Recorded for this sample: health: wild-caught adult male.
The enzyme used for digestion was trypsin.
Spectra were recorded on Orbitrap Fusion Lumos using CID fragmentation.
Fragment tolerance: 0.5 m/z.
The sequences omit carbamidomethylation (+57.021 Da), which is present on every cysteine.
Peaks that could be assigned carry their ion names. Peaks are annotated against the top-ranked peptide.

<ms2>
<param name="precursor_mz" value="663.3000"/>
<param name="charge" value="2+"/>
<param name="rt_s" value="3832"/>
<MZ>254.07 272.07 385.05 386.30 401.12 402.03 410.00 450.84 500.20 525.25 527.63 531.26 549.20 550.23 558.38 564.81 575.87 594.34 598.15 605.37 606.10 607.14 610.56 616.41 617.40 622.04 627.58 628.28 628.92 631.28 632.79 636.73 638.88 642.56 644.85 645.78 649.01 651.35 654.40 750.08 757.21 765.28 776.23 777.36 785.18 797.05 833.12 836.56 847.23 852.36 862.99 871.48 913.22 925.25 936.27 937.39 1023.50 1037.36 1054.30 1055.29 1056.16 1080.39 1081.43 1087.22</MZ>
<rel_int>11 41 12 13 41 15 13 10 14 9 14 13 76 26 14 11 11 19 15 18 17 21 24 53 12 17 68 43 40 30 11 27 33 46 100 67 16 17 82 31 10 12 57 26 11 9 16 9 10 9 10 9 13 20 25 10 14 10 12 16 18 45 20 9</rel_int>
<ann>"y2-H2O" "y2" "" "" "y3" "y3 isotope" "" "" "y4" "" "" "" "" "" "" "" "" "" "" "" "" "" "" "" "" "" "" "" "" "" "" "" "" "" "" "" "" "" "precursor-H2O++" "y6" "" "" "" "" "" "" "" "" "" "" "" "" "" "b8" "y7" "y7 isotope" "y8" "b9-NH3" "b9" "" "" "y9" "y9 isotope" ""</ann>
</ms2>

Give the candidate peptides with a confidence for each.
NMGSWSYVEPR - almost certain